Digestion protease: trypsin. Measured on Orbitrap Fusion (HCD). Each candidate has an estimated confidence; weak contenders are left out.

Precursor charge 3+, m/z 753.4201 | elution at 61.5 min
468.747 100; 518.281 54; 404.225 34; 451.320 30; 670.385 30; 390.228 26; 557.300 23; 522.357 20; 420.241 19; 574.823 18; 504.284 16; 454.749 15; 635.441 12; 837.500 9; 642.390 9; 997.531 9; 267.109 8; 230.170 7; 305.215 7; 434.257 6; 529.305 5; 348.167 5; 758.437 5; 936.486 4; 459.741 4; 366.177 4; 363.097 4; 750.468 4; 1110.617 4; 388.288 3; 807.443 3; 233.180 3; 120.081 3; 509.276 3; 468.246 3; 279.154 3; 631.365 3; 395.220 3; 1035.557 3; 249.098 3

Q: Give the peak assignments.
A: 249.098 = int HE-H2O | 267.109 = int HE | 279.154 = b2++ | 305.215 = intact tag | 348.167 = int HEV-H2O | 363.097 = int C(+57.02)SD | 366.177 = int HEV | 395.220 = b4-H2O++ | 404.225 = b4++ | 420.241 = b1 | 451.320 = y1 | 459.741 = b5-H2O++ | 468.747 = b5++ | 509.276 = b6-H2O++ | 518.281 = b6++ | 522.357 = y2 | 529.305 = a2 | 557.300 = b2 | 574.823 = b7++ | 631.365 = b8++ | 635.441 = y3 | 642.390 = a3 | 670.385 = b3 | 750.468 = y4 | 807.443 = b4 | 837.500 = y5 | 936.486 = b5 | 997.531 = y6 | 1035.557 = b6 | 1110.617 = y7

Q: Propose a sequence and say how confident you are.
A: {"(+304.21)-DHLHEVLLC(+57.02)SDLAK(+304.21)": "99%"}

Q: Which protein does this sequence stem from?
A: MICOS complex subunit Mic25 (Chchd6, D4A7N1), residues 236 to 249 (not unique: other genes encoding it, 1).

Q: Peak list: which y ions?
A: y1, y2, y3, y4, y5, y6 and y7.

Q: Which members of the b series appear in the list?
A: b1, b2, b3, b4, b5, b6, b7 and b8.